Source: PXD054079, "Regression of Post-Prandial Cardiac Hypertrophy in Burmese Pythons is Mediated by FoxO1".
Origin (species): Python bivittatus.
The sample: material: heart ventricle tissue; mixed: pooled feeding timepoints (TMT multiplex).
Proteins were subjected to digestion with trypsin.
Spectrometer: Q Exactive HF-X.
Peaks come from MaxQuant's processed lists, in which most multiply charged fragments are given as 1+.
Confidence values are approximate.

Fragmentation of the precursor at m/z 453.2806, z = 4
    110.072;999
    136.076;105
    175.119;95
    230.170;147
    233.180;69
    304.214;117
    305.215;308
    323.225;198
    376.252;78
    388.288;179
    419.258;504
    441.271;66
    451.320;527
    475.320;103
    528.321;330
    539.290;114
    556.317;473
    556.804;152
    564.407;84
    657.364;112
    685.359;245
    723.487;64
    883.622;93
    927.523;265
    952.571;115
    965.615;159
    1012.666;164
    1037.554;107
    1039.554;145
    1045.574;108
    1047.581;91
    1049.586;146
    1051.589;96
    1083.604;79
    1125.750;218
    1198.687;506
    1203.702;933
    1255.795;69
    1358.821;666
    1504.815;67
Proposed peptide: (tmtpro)-NHELEK(tmtpro)K(tmtpro) (confident, 99%)
PTMs: a TMTpro tag on the N-terminus, a TMTpro tag on K6 and a TMTpro tag on K7 | Elemental formula: C62[13C]21H139N15[15N]6O22 | Precursor mass error: +0.2 ppm | Intensity explained: 45% | Bond coverage: 6 of 6 | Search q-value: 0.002 | Protein match: Unconventional myosin-XVIIIa isoform X1 (MYO18A, A0A9F5J1H4) | Residues: 1465-1471 | Neutral mass: 1809.093 Da
Identified fragments: 110.072 (imm. H); 305.215 (intact tag); 419.258 (b1); 451.320 (y1); 528.321 (a2); 539.290 (b2-NH3); 556.317 (b2); 657.364 (a3); 685.359 (b3); 883.622 (y2); 1012.666 (y3); 1125.750 (y4)